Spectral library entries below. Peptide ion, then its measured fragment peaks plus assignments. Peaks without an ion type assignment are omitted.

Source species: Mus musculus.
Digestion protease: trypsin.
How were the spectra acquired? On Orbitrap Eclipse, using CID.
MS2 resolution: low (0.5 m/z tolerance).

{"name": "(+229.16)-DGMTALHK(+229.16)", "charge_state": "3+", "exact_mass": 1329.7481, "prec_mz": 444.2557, "mz": [257.14, 313.77, 344.36, 359.16, 376.30, 377.45, 402.17, 438.27, 478.26, 493.79, 513.19, 533.32, 616.18, 626.37, 634.44, 705.27, 706.31, 818.31, 819.36], "intensity": [100, 26, 24, 18, 78, 6, 4, 52, 28, 6, 76, 5, 11, 7, 13, 57, 15, 53, 17], "annotation": ["y2++", "y3++", "b5-H2O++", "y1-NH3", "y1", "y1 13C", "b2", "p-H2O+++", "b7++", "y7++", "y2", "b3", "b4-H2O", "y3", "b4", "b5", "b5 13C", "b6", "b6 13C"]}
Posterior probability: 0.99

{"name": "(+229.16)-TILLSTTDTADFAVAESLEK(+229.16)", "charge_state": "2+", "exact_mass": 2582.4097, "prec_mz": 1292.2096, "mz": [376.23, 444.21, 505.28, 557.42, 670.33, 671.38, 705.61, 757.54, 834.33, 840.41, 858.44, 905.31, 906.39, 941.49, 959.46, 1004.53, 1074.53, 1075.81, 1175.76, 1222.58, 1223.66, 1228.67, 1246.68, 1337.69, 1361.72, 1362.87, 1408.78, 1508.57, 1509.75, 1510.93, 1579.78, 1580.81, 1624.90, 1679.02, 1725.86, 1749.84, 1826.73, 1878.75, 1913.72, 1914.73], "intensity": [18, 23, 19, 58, 62, 14, 45, 42, 28, 18, 16, 81, 17, 19, 16, 37, 90, 64, 31, 100, 19, 21, 34, 45, 86, 16, 28, 24, 99, 23, 37, 14, 48, 59, 40, 23, 36, 26, 60, 37], "annotation": ["y1", "b2", "y2", "b3", "b4", "b4 13C", "y4", "b5", "y5", "b6-H2O", "b6", "y6", "y6 13C", "b7-H2O", "b7", "y7", "b8", "y8", "b9", "y9", "y9 13C", "b10-H2O", "b10", "y10", "b11", "b11 13C", "y11", "b12", "y12", "y12 13C", "b13", "b13 13C", "y13", "b14", "y14", "b15", "y15", "b16", "y16", "y16 13C"]}
Posterior probability: 0.99

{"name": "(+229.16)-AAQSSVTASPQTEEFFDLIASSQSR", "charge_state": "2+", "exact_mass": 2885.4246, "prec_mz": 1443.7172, "mz": [500.28, 564.28, 587.36, 635.25, 656.30, 674.41, 745.41, 748.38, 755.31, 773.40, 774.43, 856.33, 861.47, 862.52, 874.53, 875.46, 927.47, 945.49, 946.53, 976.46, 1014.73, 1032.44, 1033.51, 1123.51, 1124.52, 1270.60, 1271.68, 1381.73, 1399.54, 1616.70, 1629.61, 1763.58, 1837.63, 1854.63, 1924.87], "intensity": [19, 15, 22, 27, 16, 47, 19, 15, 20, 52, 19, 16, 100, 54, 44, 24, 33, 66, 25, 22, 16, 98, 59, 30, 21, 30, 29, 31, 27, 14, 13, 20, 14, 65, 15], "annotation": ["b3", "y5", "b4", "y6", "b5-H2O", "b5", "a6", "y7", "b6-H2O", "b6", "b6 13C", "b7-H2O", "y8", "y8 13C", "b7", "b7 13C", "b8-H2O", "b8", "b8 13C", "y9", "b9-H2O", "b9", "b9 13C", "y10", "y10 13C", "y11", "y11 13C", "y12-H2O", "y12", "b14", "y14", "b15", "y16-NH3", "y16", "y17-NH3"]}
Posterior probability: 0.99

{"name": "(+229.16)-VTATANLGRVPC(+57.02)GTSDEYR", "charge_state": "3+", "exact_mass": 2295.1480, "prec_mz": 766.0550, "mz": [329.03, 338.22, 467.17, 542.85, 557.41, 602.33, 606.86, 673.30, 787.27, 814.31, 827.17, 906.61, 915.55, 971.37, 980.06, 984.60, 1061.77, 1084.34, 1085.40, 1183.47], "intensity": [4, 28, 24, 6, 21, 4, 7, 4, 7, 5, 4, 9, 97, 11, 100, 38, 17, 18, 5, 5], "annotation": ["b1", "y2", "y3", "y9++", "b9++", "b4", "b10++", "b5", "b6", "b14++", "y7", "b16-H2O++", "b16++", "b17-H2O++ or b17-NH3++", "b17++", "y18++", "b18++", "y9", "y9 13C", "y10"]}
Posterior probability: 0.99

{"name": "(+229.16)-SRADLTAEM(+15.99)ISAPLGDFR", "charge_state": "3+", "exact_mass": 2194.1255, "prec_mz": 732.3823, "mz": [322.18, 330.10, 537.27, 544.21, 610.85, 667.55, 704.20, 711.05, 851.46, 862.38, 937.80], "intensity": [28, 12, 11, 8, 20, 18, 36, 93, 10, 21, 100], "annotation": ["y2", "b4++", "b8++", "b3", "b9++", "b10++", "y6", "b11++", "b14++", "y8", "b16++"]}
Posterior probability: 0.99